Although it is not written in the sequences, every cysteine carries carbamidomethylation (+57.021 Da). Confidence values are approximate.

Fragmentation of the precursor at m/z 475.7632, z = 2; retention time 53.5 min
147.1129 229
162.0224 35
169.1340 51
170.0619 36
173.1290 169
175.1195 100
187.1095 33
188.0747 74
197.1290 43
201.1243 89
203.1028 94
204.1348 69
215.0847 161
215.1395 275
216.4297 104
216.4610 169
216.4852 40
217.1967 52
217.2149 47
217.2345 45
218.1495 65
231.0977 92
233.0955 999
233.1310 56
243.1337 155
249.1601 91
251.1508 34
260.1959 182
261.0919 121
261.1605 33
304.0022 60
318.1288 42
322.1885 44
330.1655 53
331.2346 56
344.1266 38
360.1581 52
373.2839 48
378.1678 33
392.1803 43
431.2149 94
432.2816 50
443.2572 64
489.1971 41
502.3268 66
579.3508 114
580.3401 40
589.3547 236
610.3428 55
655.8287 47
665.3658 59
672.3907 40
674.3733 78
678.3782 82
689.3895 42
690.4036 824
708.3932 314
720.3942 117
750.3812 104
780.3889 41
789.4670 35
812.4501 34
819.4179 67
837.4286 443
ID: IEEFTLAK
Estimated confidence: very strong
Mods: none; Molecular formula: C44H71N9O14; Monoisotopic mass: 949.5120 Da; Matched intensity: 27%; Cleavages seen: 7 of 7; From protein: Apoptotic chromatin condensation inducer 1 (ACIN1, A0ABI0NNR2); Measured neutral mass: 949.512 Da
Interpreted peaks:
m/z 837.4286: y7
m/z 708.3932: y6
m/z 215.1395: a2
m/z 147.1129: y1
m/z 243.1337: b2
m/z 579.3508: y5
m/z 201.1243: y2-NH3
m/z 819.4179: y7-H2O
m/z 218.1495: y2
m/z 331.2346: y3
m/z 360.1581: internal EFT-H2O
m/z 432.2816: y4
m/z 378.1678: internal EFT

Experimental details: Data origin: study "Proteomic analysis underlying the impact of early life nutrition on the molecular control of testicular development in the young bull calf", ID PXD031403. Taxonomy: Bos taurus. Conditions of this sample: material: testes parenchyma. For digestion, trypsin was used. The peptide ions were fragmented by HCD; the mass spectrometer was Q Exactive.